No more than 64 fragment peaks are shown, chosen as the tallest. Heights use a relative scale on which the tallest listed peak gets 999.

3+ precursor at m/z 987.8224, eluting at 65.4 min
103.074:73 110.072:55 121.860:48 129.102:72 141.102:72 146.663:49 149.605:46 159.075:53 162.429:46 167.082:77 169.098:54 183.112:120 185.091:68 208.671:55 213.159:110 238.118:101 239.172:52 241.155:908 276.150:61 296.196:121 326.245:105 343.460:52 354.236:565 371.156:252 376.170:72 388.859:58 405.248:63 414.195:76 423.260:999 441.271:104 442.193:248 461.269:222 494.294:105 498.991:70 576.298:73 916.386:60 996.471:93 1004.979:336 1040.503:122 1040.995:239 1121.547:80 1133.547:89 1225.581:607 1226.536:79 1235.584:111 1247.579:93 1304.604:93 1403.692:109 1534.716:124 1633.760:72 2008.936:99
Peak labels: 461.269 = y4, 576.298 = y5 +D, 1133.547 = y9, 1247.579 = y10 +N, 1403.692 = y12 +GV, 1534.716 = y13 +M, 1633.760 = y14 +V, 2008.936 = y17 +PMF, 1004.979 = y17++, 1040.503 = y18++ +A, 1225.581 = y22++, 1304.604 = y24++ +SA, 241.155 = b2 +[Formyl]-VI, 354.236 = b3 +I, 441.271 = b4 +S, 129.102 = y1-H2O, 996.471 = y17-NH3++, 423.260 = b4-H2O, 494.294 = b5-H2O, 213.159 = a2, 326.245 = a3, 141.102 = int. AP-CO, 159.075 = int. SA, 167.082 = int. PS-H2O, 169.098 = int. AP, 185.091 = int. PS, 371.156 = int. PSAD, 376.170 = int. PMF, 442.193 = int. PSADA, 110.072 = imm. H, 1040.995 = y18++ isotope
Possible identities:
  [Formyl]-VIISAPSADAPMFVMGVNHEKYDNSLK, probability 0.40

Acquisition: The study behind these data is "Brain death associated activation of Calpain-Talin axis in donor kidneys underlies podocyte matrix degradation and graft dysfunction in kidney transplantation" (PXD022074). In terms of species, the sample is from Homo sapiens. Sample conditions: run type: fraction series; material: kidney cortex biopsy, pooled; fraction: gel slice 16. The digestion used trypsin. The experiment used Q Exactive HF as its mass spectrometer.